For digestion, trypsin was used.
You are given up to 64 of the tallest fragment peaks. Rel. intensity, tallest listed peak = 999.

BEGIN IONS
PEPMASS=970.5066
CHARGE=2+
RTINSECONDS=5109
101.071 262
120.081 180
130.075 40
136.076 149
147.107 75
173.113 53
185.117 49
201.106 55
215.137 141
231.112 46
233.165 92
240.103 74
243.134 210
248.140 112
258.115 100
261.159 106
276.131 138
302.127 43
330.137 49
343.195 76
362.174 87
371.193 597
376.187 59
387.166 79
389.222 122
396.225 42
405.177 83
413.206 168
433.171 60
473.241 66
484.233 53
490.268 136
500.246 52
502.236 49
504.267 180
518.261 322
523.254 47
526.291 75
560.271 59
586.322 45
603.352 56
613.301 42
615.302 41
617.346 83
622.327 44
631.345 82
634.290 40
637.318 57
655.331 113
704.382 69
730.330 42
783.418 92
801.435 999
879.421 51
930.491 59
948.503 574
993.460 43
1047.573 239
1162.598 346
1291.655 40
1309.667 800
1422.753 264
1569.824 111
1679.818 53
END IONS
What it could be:
#1 LEQFIFDVFPSIDLEK: 99%
PTMs: none
Precursor error: +0.4 ppm
Matched intensity: 76%
Bonds covered: 11 of 15
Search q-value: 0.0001
Neutral mass: 1938.999 Da
Fragment annotation: {"101.071": "immonium Q", "120.081": "immonium F", "215.137": "a2", "233.165": "internal-FI-CO", "243.134": "b2", "261.159": "internal-FI", "343.195": "a3", "371.193": "b3", "376.187": "internal-IFD", "387.166": "internal-EQF-H2O", "405.177": "internal-EQF", "490.268": "a4", "500.246": "b4-H2O", "504.267": "y4", "518.261": "b4", "523.254": "internal-FIFD", "526.291": "internal-PSIDL", "603.352": "a5", "617.346": "y5", "631.345": "b5", "655.331": "y11++", "704.382": "y6", "783.418": "y7-H2O", "801.435": "y7", "930.491": "y8-H2O", "948.503": "y8", "1047.573": "y9", "1162.598": "y10", "1291.655": "y11-H2O", "1309.667": "y11", "1422.753": "y12", "1569.824": "y13"}